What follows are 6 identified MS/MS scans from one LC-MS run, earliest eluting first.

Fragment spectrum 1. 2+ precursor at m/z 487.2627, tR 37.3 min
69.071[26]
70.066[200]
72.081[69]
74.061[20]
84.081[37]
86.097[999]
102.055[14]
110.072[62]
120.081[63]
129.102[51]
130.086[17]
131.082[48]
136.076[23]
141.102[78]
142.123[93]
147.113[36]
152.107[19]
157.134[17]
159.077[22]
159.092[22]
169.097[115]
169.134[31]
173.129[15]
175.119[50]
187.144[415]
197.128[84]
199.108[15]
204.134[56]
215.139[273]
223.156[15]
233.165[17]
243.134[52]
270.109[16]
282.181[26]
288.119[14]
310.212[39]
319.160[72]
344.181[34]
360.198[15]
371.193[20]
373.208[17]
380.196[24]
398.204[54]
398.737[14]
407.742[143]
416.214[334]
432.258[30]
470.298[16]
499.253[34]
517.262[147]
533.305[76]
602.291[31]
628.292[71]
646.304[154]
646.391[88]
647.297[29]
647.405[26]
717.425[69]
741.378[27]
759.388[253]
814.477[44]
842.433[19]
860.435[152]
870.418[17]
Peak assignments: y1 at 147.113 | y2 at 204.134 | y3 at 319.160 | y4 at 416.214 | y5 at 517.262 | y6 at 646.304 | y7 at 759.388 | y7 2+ at 380.196 | y8 at 860.435 | b2 at 215.139 | y1-H2O at 129.102 | y1-NH3 at 130.086 | y4-H2O at 398.204 | y5-H2O at 499.253 | y6-H2O at 628.292 | y7-H2O at 741.378 | y7-H2O 2+ at 371.193 | y8-H2O at 842.433 | b2-H2O at 197.128 | b3-H2O at 310.212 | a2 at 187.144 | int(TP) at 199.108 | int(IE) at 243.134 | int(PDG) at 270.109 | int(TIE) at 344.181 | imm. P at 70.066 | imm. T at 74.061 | imm. K-NH3 at 84.081 | imm. L/I at 86.097 | imm. E at 102.055
Best hit: ITIETPDGK (prob. 0.99)

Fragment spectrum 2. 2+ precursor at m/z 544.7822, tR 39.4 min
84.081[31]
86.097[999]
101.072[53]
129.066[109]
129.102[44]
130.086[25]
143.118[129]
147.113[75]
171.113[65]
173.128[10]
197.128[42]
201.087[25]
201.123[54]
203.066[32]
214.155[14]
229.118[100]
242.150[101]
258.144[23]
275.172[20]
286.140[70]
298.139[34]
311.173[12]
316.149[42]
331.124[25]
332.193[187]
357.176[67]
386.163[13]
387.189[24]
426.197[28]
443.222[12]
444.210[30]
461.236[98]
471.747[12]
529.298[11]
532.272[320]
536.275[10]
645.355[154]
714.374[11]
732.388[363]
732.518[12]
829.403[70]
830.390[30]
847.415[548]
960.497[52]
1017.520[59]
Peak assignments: y1 at 147.113 | y2 at 275.172 | y3 at 332.193 | y4 at 461.236 | y5 at 532.272 | y6 at 645.355 | y7 at 732.388 | y8 at 847.415 | y9 at 960.497 | y10 at 1017.520 | b2 at 129.066 | b3 at 242.150 | b4 at 357.176 | b5 at 444.210 | y1-H2O at 129.102 | y1-NH3 at 130.086 | y2-NH3 at 258.144 | y4-H2O at 443.222 | y7-H2O at 714.374 | y8-H2O at 829.403 | y8-NH3 at 830.390 | y9-H2O 2+ at 471.747 | b5-H2O at 426.197 | a2 at 101.072 | a3 at 214.155 | int(GL-CO) at 143.118 | int(GL) at 171.113 | int(SL-CO) at 173.128 | int(AE) at 201.087 | int(SL) at 201.123 | int(DS) at 203.066 | int(LD) at 229.118 | int(GLD) at 286.140 | int(LDS-H2O) at 298.139 | int(LDS) at 316.149 | int(DSLA) at 387.189 | imm. K-NH3 at 84.081 | imm. L/I at 86.097
Best hit: AGLDSLAEGQK (prob. 0.99)

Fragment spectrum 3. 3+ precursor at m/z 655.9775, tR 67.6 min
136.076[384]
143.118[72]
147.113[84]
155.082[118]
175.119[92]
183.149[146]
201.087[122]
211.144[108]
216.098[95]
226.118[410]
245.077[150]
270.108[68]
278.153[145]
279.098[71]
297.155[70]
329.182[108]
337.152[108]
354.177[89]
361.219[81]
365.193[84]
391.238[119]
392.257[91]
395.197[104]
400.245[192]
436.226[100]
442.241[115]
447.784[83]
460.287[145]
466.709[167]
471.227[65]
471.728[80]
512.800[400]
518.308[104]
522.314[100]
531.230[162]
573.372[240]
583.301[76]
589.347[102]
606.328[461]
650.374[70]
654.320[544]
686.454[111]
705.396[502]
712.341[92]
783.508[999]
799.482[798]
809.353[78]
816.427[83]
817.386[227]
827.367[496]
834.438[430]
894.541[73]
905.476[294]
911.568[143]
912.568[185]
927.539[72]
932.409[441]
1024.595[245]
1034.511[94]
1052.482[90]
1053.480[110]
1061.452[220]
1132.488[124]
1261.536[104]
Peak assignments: y1 at 147.113 | y2 at 278.153 | y3 at 391.238 | y5 at 606.328 | y6 at 705.396 | y7 at 834.438 | y8 at 905.476 | y9 at 1034.511 | b4 at 442.241 | b6 at 654.320 | b7 at 817.386 | b8 at 932.409 | b8 2+ at 466.709 | b9 at 1061.452 | b9 2+ at 531.230 | b10 at 1132.488 | b11 at 1261.536 | y7-H2O at 816.427 | a2 at 143.118 | int(SQI) at 329.182 | imm. Y at 136.076
Best hit: GLRDPDYDEAEVSQIMK (prob. 0.99)
Probable second peptide in the scan: VAGHAFEDPQQPLLVSVR (3+), giving y1 at 175.119 | y3 at 361.219 | b4 at 365.193 | y4 at 460.287 | y5 at 573.372 | b6 at 583.301 | y6 at 686.454 | b7 at 712.341 | y7 at 783.508 | b8 at 827.367 | y8 at 911.568 | b10 at 1052.482

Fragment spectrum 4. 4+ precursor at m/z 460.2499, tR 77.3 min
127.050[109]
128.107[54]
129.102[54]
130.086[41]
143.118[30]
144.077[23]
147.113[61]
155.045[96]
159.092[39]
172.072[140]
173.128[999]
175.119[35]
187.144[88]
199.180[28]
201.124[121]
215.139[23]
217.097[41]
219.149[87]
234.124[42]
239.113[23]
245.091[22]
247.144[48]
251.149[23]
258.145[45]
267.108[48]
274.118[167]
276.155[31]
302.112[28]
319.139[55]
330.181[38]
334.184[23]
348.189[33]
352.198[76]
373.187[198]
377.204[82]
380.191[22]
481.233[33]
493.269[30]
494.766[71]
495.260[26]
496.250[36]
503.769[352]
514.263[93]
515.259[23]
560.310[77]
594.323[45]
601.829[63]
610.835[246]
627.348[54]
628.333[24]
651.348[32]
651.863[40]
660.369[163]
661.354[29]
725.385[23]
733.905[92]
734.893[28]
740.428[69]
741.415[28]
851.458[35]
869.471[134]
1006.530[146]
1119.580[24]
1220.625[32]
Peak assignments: y1 at 147.113 | y2 at 276.155 | y3 at 377.204 | y4 at 514.263 | y5 at 627.348 | y6 at 740.428 | y7 at 869.471 | y8 at 1006.530 | y8 2+ at 503.769 | y9 2+ at 560.310 | y10 2+ at 610.835 | y11 2+ at 660.369 | y12 2+ at 733.905 | b2 at 201.124 | b3 at 258.145 | y1-H2O at 129.102 | y1-NH3 at 130.086 | y4-H2O at 496.250 | y7-H2O at 851.458 | y8-H2O 2+ at 494.766 | y8-NH3 2+ at 495.260 | y10-H2O 2+ at 601.829 | y11-NH3 2+ at 651.863 | y12-NH3 2+ at 725.385 | a2 at 173.128 | int(GN-CO) at 144.077 | int(GN) at 172.072 | int(TI-CO) at 187.144 | int(TI) at 215.139 | int(FV-CO) at 219.149 | int(HT) at 239.113 | int(FV) at 247.144 | int(IH) at 251.149 | int(HE) at 267.108 | int(GNF) at 319.139 | int(FVT-H2O) at 330.181 | int(FVT) at 348.189 | int(TIH) at 352.198 | int(IHE) at 380.191
Best hit: SLGNFVTIHELLHTEK (prob. 0.99)

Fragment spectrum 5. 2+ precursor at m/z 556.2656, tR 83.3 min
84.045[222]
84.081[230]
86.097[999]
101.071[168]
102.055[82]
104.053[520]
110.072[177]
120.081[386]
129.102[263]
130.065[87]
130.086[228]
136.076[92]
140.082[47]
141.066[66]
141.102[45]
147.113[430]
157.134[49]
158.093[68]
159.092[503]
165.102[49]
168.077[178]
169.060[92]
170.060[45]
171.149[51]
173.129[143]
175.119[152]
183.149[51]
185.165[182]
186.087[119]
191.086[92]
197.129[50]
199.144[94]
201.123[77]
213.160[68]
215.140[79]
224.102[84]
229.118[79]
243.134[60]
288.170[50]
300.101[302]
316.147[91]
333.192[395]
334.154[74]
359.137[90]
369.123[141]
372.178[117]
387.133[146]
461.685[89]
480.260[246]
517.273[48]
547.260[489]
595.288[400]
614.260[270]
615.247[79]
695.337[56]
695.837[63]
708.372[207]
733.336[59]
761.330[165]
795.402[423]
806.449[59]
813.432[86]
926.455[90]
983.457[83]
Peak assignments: y1 at 147.113 | y2 at 333.192 | y3 at 480.260 | y4 at 595.288 | y5 at 708.372 | y6 at 795.402 | y8 at 983.457 | b2 at 186.087 | y1-H2O at 129.102 | y1-NH3 at 130.086 | b2-H2O at 168.077 | b2-NH3 at 169.060 | b3-NH3 at 300.101 | b4-NH3 at 387.133 | b6-H2O at 614.260 | b6-NH3 at 615.247 | b7-H2O at 761.330 | a1 at 101.071 | a2 at 158.093 | precursor-H2O 2+ at 547.260 | int(SL-CO) at 173.129 | int(SL) at 201.123 | int(LD) at 229.118 | int(SLD) at 316.147 | int(FW) at 334.154 | imm. Q-NH3 at 84.045 | imm. K-NH3 at 84.081 | imm. L/I at 86.097 | imm. M at 104.053 | imm. F at 120.081 | imm. W at 159.092
Best hit: QGMSLDFWK (prob. 0.99)

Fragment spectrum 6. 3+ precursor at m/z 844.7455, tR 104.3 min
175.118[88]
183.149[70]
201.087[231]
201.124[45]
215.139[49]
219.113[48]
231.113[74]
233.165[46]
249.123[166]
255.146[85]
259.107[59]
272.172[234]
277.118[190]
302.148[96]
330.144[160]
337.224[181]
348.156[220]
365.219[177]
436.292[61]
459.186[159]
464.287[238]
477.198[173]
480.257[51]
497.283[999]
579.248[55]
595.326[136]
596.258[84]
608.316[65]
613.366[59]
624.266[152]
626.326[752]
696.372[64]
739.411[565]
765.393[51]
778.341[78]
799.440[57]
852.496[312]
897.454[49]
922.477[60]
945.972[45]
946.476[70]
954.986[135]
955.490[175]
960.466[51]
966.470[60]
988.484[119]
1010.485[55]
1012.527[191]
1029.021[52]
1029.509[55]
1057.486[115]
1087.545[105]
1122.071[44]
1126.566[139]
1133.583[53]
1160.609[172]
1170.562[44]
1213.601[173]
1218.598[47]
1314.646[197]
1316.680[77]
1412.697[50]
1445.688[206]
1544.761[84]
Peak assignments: y1 at 175.118 | y2 at 272.172 | y4 at 497.283 | y5 at 626.326 | y6 at 739.411 | y7 at 852.496 | y8 at 1012.527 | y9 at 1126.566 | y10 at 1213.601 | y11 at 1314.646 | y12 at 1445.688 | y13 at 1544.761 | y17 2+ at 954.986 | b2 at 277.118 | b3 at 348.156 | b4 at 477.198 | b5 at 624.266 | b7 at 778.341 | b9 at 988.484 | b10 at 1087.545 | b11 at 1218.598 | y2-NH3 at 255.146 | y4-NH3 at 480.257 | y5-H2O at 608.316 | y16-H2O 2+ at 897.454 | y17-NH3 2+ at 946.476 | b2-H2O at 259.107 | b3-H2O at 330.144 | b4-H2O at 459.186 | a2 at 249.123 | int(AE) at 201.087 | int(FA) at 219.113 | int(FPG) at 302.148 | int(PGPI) at 365.219 | int(PGPIV) at 464.287 | int(PGPIVM) at 595.326 | y17 2+ isotope at 955.490
Best hit: EFAEFPGPIVMTSNC[+57.0215]LIEPQPR (prob. 0.99)

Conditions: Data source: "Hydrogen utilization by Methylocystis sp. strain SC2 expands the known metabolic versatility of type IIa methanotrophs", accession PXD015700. The origin of the sample is Methylocystis hydrogenophila. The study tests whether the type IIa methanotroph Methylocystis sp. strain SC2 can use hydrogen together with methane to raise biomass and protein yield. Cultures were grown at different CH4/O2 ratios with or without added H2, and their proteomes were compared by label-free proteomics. Experimental condition: strain: SC2; material: cells. Digestion was done with trypsin. MS instrument: Q Exactive.